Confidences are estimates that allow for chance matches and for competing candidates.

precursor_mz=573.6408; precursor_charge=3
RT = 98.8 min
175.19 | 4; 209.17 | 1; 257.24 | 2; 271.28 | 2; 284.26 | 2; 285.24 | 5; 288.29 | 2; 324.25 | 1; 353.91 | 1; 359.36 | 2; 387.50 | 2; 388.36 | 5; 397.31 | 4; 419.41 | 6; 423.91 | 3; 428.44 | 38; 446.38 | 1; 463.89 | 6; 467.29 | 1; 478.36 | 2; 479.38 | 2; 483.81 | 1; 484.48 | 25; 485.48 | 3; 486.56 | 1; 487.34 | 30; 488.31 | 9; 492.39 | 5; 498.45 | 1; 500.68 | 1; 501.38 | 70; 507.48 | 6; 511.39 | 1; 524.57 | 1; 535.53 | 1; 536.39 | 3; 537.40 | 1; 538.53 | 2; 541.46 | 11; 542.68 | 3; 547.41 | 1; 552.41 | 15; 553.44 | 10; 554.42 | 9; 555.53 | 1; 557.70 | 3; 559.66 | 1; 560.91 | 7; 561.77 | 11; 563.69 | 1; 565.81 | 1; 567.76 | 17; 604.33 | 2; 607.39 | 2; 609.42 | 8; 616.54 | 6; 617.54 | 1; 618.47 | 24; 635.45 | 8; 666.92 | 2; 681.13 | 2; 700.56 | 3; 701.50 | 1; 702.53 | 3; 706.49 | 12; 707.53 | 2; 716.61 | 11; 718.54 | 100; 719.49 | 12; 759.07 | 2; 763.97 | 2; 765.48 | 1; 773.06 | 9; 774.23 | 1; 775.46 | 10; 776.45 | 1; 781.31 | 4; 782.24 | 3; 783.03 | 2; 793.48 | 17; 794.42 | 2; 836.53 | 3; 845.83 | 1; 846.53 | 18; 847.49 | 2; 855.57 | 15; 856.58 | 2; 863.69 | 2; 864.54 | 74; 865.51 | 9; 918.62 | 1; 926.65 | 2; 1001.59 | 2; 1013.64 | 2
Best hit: [+229.1629]-EEFASAHFSPVLR
Certainty: very high, 99%
Monoisotopic mass: 1717.8991 Da | Bond coverage: 10 of 12 | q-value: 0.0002 | Organism: Homo sapiens | Precursor neutral mass: 1717.901 Da | Residues the ladder does not order: F8-S9, P10-V11
Peak assignments: y1+ (175.19), y4+ (484.48), y6+ (718.54), y7+ (855.57), y7++ (428.44), y8++ (463.89), y9++ (507.48), y11++ (616.54), y12++ (681.13), b3+ (635.45), b4+ (706.49), b5+ (793.48), b6+ (864.54), b7+ (1001.59), b7++ (501.38), b9++ (618.47), b11++ (716.61), b12++ (773.06), y6-H2O+ (700.56), y7-H2O++ (419.41), b5-H2O+ (775.46), b6-H2O+ (846.53), b6-H2O++ (423.91), b7-H2O++ (492.39), b9-H2O++ (609.42), prec-H2O+++ (567.76), y4+ M+1 (485.48), y6-H2O+ M+1 (701.50), y6+ M+1 (719.49), b5-H2O+ M+1 (776.45), b5+ M+1 (794.42), b6-H2O+ M+1 (847.49), y7+ M+1 (856.58), b6+ M+1 (865.51)

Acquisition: The origin of the sample is Homo sapiens. The sample: run type: fraction series; strain: Jurkat; material: cells; health: T-cell acute lymphoblastic leukemia cell line; time: 4 hours; tmt channels: vehicle (DMSO) x3, ALV1 1 µM, ALV2 1 µM; fraction: 20. The peptides come from proteins digested with trypsin. The instrument was Orbitrap Fusion Lumos, and the fragmentation method was CID. Fragment tolerance: 0.5 m/z.